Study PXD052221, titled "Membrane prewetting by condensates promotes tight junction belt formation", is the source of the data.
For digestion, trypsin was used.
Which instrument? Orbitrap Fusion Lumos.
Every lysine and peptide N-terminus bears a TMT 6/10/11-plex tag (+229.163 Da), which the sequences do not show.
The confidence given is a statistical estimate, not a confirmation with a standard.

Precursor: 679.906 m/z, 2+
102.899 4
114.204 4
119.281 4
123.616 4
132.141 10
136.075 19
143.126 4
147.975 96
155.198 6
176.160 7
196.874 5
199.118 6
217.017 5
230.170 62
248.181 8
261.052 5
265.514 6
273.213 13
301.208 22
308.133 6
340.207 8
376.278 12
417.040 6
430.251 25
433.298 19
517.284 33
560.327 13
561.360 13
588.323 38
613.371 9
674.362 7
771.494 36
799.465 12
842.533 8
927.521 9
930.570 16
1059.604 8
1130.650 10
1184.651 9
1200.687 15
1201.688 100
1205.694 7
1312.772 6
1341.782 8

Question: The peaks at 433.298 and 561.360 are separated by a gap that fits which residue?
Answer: The separation is 128.062, consistent with glutamine (Q) at residue mass 128.059.

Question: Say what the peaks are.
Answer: 376.278 is y1, 433.298 is y2, 561.360 is y3, 771.494 is y5, 842.533 is y6, 301.208 is b1, 430.251 is b2, 517.284 is b3, 588.323 is b4, 273.213 is a1, 560.327 is a4, 230.170 is cleaved tag

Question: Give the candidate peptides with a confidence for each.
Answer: AESAPIQGK, 99%

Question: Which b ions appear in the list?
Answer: b1, b2, b3 and b4.

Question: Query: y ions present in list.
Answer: y1, y2, y3, y5 and y6.

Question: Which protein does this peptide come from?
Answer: Ribosome-binding protein 1 (RRBP1, Q28298), residues 732 to 740.

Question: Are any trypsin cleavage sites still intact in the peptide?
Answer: None.